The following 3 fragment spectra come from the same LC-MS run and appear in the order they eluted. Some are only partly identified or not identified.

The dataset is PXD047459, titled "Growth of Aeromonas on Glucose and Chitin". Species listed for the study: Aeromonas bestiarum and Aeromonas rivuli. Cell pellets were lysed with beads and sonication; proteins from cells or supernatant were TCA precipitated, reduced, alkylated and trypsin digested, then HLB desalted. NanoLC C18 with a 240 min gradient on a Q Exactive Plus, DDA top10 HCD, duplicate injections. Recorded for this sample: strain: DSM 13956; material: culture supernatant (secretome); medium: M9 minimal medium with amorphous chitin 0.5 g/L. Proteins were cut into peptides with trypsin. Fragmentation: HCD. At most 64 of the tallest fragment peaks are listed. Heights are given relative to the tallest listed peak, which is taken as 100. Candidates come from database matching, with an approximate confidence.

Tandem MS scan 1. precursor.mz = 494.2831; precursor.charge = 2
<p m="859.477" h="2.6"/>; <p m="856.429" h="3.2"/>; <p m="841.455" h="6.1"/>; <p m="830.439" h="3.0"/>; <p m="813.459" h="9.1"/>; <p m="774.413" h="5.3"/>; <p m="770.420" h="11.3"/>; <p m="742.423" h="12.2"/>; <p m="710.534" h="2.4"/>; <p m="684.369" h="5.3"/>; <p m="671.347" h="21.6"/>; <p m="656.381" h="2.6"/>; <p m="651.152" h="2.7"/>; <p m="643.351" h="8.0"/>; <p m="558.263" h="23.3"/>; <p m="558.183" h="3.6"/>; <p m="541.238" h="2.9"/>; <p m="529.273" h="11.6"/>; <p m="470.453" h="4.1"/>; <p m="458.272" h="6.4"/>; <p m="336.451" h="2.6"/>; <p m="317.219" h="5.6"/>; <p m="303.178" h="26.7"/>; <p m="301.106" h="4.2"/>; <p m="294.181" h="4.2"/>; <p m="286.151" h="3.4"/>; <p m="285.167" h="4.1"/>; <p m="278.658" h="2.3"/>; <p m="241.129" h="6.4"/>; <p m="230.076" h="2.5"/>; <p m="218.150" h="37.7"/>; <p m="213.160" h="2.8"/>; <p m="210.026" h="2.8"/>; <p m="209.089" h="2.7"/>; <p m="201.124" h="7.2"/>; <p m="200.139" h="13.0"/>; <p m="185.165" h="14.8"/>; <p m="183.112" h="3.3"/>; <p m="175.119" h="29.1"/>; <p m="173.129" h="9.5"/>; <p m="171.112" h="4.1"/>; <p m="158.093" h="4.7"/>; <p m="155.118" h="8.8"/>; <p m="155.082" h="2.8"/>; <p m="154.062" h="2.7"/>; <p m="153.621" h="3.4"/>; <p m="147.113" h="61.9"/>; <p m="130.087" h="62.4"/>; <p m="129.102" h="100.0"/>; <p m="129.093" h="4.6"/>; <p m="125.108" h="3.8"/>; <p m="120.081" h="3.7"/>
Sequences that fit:
* TRDNAIVAK [75%]
Fragment ions: y1-H2O (129.102), y1-NH3 (130.087), y1 (147.113), VA internal (171.112), IV-CO internal (185.165), y2-H2O (200.139), y2-NH3 (201.124), IV internal (213.160), y2 (218.150), DN internal (230.076), b2-NH3 (241.129), y3 (317.219), b5-NH3 (541.238), b5 (558.263), a6 (643.351), b6 (671.347), a7 (742.423), b7 (770.420), a8 (813.459), b8 (841.455)

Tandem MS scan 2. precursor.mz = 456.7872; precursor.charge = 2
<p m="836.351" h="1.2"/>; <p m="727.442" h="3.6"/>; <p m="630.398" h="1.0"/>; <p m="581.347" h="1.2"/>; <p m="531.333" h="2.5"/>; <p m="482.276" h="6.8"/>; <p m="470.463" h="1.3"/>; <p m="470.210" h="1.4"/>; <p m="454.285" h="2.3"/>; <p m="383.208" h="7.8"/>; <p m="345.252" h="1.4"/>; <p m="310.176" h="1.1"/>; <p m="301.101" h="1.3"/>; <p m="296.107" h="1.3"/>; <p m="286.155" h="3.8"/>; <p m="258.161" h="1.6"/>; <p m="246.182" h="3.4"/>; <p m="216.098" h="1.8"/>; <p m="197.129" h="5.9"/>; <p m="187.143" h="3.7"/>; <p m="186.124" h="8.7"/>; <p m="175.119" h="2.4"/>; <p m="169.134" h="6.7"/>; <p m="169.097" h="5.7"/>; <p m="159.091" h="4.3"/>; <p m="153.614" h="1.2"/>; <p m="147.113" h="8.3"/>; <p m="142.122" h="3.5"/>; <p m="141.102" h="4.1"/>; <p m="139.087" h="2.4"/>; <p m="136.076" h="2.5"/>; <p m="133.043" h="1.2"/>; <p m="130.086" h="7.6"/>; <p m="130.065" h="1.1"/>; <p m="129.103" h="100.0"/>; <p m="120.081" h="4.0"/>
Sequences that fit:
* GKPVWVVK [98%]
Mods: none; Chemical formula: C45H73N11O9; Theoretical neutral mass: 911.5593 Da
Fragment ions: y1-H2O (129.103), y1-NH3 (130.086), y1 (147.113), Imm-W (159.091), b2-NH3 (169.097), b2 (186.124), y2 (246.182), y3 (345.252), PVW internal (383.208), PVWV internal (482.276), y4 (531.333), PVWVV internal (581.347), y5 (630.398), y6 (727.442)

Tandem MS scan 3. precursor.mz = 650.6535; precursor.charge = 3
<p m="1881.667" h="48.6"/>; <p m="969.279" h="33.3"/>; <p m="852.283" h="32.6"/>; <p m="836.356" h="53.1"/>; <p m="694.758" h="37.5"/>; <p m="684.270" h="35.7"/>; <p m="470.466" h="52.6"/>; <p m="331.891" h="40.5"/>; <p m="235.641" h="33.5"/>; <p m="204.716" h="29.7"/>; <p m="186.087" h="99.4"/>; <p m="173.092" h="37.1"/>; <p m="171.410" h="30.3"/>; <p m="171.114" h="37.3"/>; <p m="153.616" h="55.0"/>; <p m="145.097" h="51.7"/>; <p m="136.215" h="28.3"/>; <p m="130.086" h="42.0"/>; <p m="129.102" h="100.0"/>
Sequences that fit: unknown